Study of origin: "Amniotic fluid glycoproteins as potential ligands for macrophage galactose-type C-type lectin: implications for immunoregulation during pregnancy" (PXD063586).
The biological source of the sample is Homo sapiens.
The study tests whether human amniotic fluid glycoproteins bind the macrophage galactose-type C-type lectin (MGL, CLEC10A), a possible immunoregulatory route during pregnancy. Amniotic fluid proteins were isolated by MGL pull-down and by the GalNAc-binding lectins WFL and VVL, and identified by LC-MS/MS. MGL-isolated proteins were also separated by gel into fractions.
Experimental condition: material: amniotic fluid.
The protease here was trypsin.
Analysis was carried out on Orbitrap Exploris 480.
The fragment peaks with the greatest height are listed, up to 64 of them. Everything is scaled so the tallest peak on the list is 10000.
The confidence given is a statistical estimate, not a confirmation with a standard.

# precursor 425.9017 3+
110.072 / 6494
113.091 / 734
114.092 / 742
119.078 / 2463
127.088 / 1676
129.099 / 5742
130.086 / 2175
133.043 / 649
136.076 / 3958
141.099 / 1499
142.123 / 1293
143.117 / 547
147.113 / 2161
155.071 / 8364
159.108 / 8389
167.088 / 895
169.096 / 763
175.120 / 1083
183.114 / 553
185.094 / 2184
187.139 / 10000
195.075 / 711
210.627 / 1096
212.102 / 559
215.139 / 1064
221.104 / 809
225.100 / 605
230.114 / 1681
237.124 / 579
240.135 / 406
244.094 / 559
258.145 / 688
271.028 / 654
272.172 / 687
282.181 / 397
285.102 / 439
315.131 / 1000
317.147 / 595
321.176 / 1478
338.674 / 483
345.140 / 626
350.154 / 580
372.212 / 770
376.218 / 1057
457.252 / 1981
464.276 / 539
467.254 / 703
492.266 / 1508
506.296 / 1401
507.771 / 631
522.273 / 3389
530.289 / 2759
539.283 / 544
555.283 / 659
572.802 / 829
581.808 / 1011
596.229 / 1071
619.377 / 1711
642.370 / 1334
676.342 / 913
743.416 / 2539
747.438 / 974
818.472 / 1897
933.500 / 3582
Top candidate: ITQDAQLK(+57.02)SSK
Posterior probability: 90%
Chemical formula: C53H94N16O20 | Monoisotopic mass: 1274.6830 Da | Precursor error: +0.2 ppm | Matched intensity: 22% | Bond coverage: 9 of 10 | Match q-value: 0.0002 | Protein match: Corticosteroid-binding globulin (SERPINA6, P08185) | Location: 334-344
Matched peaks: 147.113 y1, 321.176 y3, 506.296 y4, 619.377 y5, 747.438 y6, 818.472 y7, 933.500 y8, 467.254 y8(2+), 581.808 y10(2+), 215.139 b2, 130.086 y1-NH3, 522.273 y9-H2O(2+), 572.802 y10-H2O(2+), 315.131 int. QDA, 345.140 int. TQD